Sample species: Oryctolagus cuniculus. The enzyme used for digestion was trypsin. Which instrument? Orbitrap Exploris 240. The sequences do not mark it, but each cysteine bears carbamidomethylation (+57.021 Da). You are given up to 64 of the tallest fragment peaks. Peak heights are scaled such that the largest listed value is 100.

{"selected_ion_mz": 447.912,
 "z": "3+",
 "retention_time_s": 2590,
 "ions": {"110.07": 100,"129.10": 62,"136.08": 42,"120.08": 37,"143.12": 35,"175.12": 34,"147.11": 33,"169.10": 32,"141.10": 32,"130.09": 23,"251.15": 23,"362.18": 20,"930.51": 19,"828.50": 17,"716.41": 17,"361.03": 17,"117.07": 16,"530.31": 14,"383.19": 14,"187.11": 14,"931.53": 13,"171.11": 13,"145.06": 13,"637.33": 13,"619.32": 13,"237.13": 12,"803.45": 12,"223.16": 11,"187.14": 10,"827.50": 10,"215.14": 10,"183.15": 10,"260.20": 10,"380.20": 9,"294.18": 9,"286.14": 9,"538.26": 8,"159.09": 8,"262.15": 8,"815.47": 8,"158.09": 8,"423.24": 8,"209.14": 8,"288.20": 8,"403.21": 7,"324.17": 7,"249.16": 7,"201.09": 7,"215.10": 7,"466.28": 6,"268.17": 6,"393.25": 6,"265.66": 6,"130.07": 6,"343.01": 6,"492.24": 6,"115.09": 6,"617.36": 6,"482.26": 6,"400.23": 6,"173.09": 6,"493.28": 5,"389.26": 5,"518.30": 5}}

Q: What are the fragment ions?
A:
mz,ion
147.11,y1 +K
294.18,y2 +F
393.25,y3 +V
530.31,y4 +H
265.66,y4^2
716.41,y6 +SV
815.47,y7 +V
930.51,y8 +D
145.06,b2 +GS
129.10,y1-H2O
130.09,y1-NH3
117.07,a2
268.17,int. PAV
286.14,int. AVD
324.17,int. SVH
383.19,int. PAVD
423.24,int. VSVH
482.26,int. PAVDV
110.07,immonium H
120.08,immonium F

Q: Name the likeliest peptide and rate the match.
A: GSPAVDVSVHVFK 99%
Probable second peptide in the scan: HLEINPDHPIVETLR (4+), giving y1 175.12, b2 251.15, y2 288.20, b3 380.20, b4 493.28, y4 518.30, y5 617.36, y7 827.50